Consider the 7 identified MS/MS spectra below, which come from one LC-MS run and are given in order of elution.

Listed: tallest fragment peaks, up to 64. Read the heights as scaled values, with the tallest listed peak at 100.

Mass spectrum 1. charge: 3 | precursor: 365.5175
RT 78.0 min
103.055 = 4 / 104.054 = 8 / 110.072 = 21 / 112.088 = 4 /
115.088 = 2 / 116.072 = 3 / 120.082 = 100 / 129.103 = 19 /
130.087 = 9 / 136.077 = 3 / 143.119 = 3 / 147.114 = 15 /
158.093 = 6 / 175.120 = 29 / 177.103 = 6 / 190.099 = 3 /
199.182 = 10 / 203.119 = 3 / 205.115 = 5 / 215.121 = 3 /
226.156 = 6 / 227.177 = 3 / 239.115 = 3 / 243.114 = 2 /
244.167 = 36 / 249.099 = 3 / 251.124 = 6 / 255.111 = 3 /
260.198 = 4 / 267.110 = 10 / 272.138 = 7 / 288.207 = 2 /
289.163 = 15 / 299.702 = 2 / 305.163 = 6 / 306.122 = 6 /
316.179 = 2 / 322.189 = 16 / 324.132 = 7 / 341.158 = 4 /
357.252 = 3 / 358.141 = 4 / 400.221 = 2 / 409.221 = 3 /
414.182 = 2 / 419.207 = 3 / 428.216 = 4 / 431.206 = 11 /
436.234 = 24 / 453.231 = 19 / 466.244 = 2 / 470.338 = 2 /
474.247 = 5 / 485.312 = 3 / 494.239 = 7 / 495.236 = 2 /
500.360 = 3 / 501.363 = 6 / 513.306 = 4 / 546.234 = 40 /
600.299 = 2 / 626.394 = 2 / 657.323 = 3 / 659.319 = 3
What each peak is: y1 = 175.120 | y2 = 322.189 | y3 = 453.231 | y4 = 600.299 | y5 = 657.323 | b2 = 267.110 | b3 = 324.132 | b5 = 494.239 | y1-NH3 = 158.093 | y2-NH3 = 305.163 | b2-H2O = 249.099 | b3-H2O = 306.122 | b4-H2O = 419.207 | a2 = 239.115 | a5 = 466.244 | imm. M = 104.054 | imm. H = 110.072 | imm. R-NH3 = 112.088 | imm. F = 120.082
Possible peptides:
1. HEGIGFMFR selected as M+1: firm, 99%

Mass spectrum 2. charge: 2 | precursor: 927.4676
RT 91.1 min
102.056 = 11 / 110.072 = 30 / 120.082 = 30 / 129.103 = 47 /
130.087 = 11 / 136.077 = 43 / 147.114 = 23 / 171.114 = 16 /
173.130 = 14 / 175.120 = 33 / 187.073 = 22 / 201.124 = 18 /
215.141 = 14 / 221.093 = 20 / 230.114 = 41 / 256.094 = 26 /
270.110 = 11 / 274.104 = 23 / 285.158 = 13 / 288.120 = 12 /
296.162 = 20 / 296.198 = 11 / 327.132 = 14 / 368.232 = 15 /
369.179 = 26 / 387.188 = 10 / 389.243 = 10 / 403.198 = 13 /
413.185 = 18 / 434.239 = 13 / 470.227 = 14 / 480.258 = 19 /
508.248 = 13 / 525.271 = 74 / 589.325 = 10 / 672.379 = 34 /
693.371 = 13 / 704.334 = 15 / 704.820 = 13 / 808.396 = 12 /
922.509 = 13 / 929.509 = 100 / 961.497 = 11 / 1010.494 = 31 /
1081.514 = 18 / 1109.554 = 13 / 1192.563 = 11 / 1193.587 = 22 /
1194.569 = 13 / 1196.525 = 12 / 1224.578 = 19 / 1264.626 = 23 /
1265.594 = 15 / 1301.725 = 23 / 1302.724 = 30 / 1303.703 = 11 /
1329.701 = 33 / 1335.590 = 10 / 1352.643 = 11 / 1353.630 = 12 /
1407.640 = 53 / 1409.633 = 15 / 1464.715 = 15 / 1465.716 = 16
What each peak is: y1 = 175.120 | y4 = 434.239 | y10 = 1010.494 | y11 = 1109.554 | y12 = 1224.578 | y13 = 1352.643 | y14 = 1465.716 | b4 = 387.188 | b4-H2O = 369.179 | b11-H2O = 1081.514 | a2 = 129.103 | internal GET-H2O = 270.110 | internal GET = 288.120 | imm. E = 102.056 | imm. Y = 136.077
Possible peptides:
1. VGETLQDVGAEYGVTTGR selected as M+2: good, 90%

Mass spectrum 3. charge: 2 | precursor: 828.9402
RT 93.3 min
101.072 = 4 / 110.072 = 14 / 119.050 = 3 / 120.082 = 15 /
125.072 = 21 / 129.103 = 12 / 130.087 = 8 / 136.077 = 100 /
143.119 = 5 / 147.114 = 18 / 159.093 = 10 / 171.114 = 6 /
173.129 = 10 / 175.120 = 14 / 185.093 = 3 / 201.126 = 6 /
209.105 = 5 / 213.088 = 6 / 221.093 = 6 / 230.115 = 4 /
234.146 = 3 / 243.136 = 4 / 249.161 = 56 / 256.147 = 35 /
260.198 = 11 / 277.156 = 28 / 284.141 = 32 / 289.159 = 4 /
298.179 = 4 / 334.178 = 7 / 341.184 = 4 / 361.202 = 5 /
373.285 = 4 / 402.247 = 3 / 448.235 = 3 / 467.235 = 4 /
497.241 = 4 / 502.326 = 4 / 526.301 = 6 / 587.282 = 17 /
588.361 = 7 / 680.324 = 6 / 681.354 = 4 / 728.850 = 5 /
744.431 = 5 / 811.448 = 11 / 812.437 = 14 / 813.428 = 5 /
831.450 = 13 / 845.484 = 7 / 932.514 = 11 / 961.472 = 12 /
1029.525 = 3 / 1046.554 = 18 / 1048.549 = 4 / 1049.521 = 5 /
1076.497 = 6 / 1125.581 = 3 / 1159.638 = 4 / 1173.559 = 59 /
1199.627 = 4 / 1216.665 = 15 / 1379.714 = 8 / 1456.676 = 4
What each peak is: y1 = 147.114 | y2 = 260.198 | y3 = 373.285 | y4 = 502.326 | y6 = 744.431 | y7 = 845.484 | y8 = 932.514 | y9 = 1046.554 | y10 = 1159.638 | y11 = 1216.665 | y12 = 1379.714 | b2 = 277.156 | b4 = 497.241 | y1-H2O = 129.103 | y1-NH3 = 130.087 | y9-NH3 = 1029.525 | y11-NH3 = 1199.627 | y12-H2O^2 = 681.354 | a2 = 249.161 | internal GL-CO = 143.119 | internal GL = 171.114 | internal YG = 221.093 | internal EI = 243.136 | internal LYG = 334.178 | imm. Q = 101.072 | imm. Y = 136.077
Possible peptides:
1. YLYGLNSTNQEILK selected as M+1: firm, 99%

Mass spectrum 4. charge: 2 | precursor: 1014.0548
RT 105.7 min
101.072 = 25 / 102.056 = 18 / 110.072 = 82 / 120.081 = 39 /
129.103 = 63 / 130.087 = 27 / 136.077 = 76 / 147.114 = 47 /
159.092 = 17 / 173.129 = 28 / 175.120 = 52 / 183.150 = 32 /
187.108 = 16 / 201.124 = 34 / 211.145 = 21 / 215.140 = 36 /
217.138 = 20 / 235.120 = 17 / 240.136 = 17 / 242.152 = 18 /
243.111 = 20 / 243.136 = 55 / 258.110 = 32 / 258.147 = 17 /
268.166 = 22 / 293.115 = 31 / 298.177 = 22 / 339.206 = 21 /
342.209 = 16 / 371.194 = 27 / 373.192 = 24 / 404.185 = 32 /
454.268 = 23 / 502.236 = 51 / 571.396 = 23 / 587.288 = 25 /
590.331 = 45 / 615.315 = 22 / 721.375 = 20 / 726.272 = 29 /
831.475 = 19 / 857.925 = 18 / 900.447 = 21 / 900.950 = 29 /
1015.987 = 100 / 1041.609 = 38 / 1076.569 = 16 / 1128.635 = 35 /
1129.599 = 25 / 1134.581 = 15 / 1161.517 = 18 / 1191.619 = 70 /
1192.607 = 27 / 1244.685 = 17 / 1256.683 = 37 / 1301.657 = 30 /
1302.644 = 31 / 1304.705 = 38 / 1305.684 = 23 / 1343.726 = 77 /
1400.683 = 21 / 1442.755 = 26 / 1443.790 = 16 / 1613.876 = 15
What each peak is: y1 = 175.120 | y5 = 590.331 | y7 = 831.475 | y9 = 1041.609 | y10 = 1128.635 | y12 = 1256.683 | y13 = 1343.726 | y16 = 1613.876 | b2 = 243.136 | b3 = 342.209 | b14-H2O = 1305.684 | a1 = 102.056 | a2 = 215.140 | internal AGN = 243.111 | internal SPL = 298.177 | internal PLQ = 339.206 | imm. Q = 101.072
Possible peptides:
1. ELVAGNVSGASPLQISTNLR selected as M+1: firm, 99%

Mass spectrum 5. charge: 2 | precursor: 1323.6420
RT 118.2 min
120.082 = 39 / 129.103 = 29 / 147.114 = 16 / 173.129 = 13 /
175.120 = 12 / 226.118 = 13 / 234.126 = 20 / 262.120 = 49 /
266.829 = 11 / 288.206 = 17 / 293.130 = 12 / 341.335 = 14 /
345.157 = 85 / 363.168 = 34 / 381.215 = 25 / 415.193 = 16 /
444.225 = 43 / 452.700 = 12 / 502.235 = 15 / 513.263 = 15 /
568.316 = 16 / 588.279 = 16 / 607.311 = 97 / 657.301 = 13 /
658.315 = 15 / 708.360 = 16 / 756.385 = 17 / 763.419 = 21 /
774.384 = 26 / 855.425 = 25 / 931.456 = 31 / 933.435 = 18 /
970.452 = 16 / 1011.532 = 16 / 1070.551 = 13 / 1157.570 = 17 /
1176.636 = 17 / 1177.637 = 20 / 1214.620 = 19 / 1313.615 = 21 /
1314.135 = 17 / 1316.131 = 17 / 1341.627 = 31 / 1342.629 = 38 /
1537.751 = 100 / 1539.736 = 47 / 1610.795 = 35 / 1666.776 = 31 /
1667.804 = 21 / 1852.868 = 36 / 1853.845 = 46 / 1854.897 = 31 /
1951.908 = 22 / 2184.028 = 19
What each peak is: y1 = 147.114 | y3 = 381.215 | y5 = 607.311 | y6 = 708.360 | y7 = 855.425 | y8 = 970.452 | y12 = 1341.627 | y14 = 1537.751 | y15 = 1666.776 | y16 = 1852.868 | y17 = 1951.908 | b2 = 262.120 | b3 = 363.168 | y1-H2O = 129.103 | b3-H2O = 345.157 | b4-H2O = 444.225 | b5-NH3 = 502.235 | b6-H2O = 588.279 | b8-H2O = 774.384 | b13-H2O = 1342.629 | a2 = 234.126 | precursor-H2O^2 = 1313.615 | precursor-NH3^2 = 1314.135 | imm. F = 120.082
Possible peptides:
1. NFTVGSSVWEPVGEGKDFTPESFK selected as M+2: firm, 99%

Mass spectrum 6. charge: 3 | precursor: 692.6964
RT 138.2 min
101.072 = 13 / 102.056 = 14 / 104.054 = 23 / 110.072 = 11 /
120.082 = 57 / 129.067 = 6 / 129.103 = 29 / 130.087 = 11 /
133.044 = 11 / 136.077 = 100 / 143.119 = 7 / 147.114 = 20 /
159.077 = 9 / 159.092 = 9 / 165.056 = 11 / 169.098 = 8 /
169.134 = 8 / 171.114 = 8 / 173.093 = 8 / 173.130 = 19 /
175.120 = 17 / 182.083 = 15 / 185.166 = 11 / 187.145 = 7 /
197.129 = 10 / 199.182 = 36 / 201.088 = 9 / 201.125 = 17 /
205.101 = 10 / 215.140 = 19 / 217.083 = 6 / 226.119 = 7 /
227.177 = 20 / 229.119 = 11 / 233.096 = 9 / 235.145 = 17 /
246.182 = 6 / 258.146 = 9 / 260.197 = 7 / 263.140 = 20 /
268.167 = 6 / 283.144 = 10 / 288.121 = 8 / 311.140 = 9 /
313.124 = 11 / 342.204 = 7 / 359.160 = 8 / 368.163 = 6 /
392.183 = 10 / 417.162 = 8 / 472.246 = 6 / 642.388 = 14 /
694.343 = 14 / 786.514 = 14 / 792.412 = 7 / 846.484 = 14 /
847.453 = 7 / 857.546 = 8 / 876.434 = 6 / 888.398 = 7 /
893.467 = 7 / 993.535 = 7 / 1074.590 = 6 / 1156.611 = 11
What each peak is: y1 = 147.114 | y2 = 260.197 | y3^2 = 187.145 | y8 = 786.514 | y9 = 857.546 | y11 = 1074.590 | b2 = 159.077 | b3 = 288.121 | b4 = 359.160 | b5 = 472.246 | b9 = 888.398 | y1-H2O = 129.103 | y1-NH3 = 130.087 | imm. E = 102.056 | imm. C(cam) = 133.044
Possible peptides:
1. TGEAITAEDIGC(cam)AGAITALLK selected as M+1: good, 90%

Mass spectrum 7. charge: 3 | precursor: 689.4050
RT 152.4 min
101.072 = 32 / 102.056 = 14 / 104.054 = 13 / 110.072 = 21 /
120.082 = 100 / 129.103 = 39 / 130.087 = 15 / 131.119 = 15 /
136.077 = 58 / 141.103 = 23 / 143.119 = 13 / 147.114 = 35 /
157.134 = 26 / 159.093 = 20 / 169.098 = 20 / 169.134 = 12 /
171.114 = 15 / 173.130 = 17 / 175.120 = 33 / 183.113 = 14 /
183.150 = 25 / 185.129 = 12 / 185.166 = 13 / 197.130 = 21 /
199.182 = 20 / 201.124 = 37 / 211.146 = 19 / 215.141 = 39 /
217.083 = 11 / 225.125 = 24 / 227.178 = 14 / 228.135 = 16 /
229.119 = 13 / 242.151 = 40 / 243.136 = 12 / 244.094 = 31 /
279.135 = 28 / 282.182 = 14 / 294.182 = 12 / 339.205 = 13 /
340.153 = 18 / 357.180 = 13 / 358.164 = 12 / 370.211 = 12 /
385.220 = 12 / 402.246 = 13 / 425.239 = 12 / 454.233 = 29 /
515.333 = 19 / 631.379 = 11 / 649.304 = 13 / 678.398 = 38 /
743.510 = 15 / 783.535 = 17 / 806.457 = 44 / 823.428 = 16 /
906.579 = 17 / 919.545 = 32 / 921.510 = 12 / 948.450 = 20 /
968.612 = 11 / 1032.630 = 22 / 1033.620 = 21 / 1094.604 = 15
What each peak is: y1 = 175.120 | y3 = 402.246 | y4 = 515.333 | y5 = 678.398 | y6 = 806.457 | y7 = 919.545 | y8 = 1032.630 | b2 = 242.151 | b3 = 370.211 | b7 = 823.428 | y3-NH3 = 385.220 | b2-NH3 = 225.125 | internal QPL = 339.205 | internal LQD = 357.180 | internal PLQD = 454.233 | imm. Q = 101.072 | imm. Y = 136.077
Possible peptides:
1. LQQPLQDPILLQYINIR selected as M+1: firm, 99%

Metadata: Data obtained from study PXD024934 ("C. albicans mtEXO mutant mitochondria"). This one is from Candida albicans. Conditions of this sample: material: isolated mitochondria; extract: FASP trypsin digest. Digestion enzyme: trypsin. Peptides were fragmented with HCD and the spectra were recorded on LTQ Orbitrap Elite.